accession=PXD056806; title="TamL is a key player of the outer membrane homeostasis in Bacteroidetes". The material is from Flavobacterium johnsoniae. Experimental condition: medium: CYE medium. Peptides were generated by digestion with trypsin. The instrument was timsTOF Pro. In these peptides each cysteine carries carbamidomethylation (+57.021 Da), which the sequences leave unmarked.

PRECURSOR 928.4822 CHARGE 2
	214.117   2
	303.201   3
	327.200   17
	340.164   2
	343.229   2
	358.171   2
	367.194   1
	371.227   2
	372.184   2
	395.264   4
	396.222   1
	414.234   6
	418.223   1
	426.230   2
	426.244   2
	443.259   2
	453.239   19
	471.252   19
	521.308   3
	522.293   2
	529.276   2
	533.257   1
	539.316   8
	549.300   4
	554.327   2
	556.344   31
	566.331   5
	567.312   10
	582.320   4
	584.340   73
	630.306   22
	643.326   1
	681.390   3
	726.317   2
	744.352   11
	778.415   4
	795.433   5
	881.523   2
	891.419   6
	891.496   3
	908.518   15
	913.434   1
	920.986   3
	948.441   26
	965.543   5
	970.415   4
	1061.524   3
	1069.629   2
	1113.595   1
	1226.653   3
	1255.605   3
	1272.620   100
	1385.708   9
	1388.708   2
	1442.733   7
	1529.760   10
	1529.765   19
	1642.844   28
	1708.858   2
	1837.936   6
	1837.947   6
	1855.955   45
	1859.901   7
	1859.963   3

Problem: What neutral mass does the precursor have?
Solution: That works out to 1854.950 Da: (m/z − 1.00728) × 2.

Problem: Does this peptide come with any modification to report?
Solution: Nope.

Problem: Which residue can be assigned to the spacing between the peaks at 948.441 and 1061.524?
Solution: The interval measures 113.083 and matches leucine or isoleucine (L/I), residue mass 113.084.

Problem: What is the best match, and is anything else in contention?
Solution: {"NVISGLPNIGFNPDDGVK": "99%"}

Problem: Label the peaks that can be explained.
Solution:
303.201 → y3
418.223 → y4
533.257 → y5
630.306 → y6
744.352 → y7
891.419 → y8
948.441 → y9
1061.524 → y10
1272.620 → y12
1385.708 → y13
1442.733 → y14
1529.760 → y15
1642.844 → y16
214.117 → b2
327.200 → b3
414.234 → b4
471.252 → b5
584.340 → b6
681.390 → b7
795.433 → b8
908.518 → b9
965.543 → b10
1226.653 → b12
1255.605 → y12-NH3
396.222 → b4-H2O
453.239 → b5-H2O
566.331 → b6-H2O
567.312 → b6-NH3
778.415 → b8-NH3
891.496 → b9-NH3
443.259 → a5
556.344 → a6
1855.955 → p
371.227 → internal-ISGL
529.276 → internal-PNIGF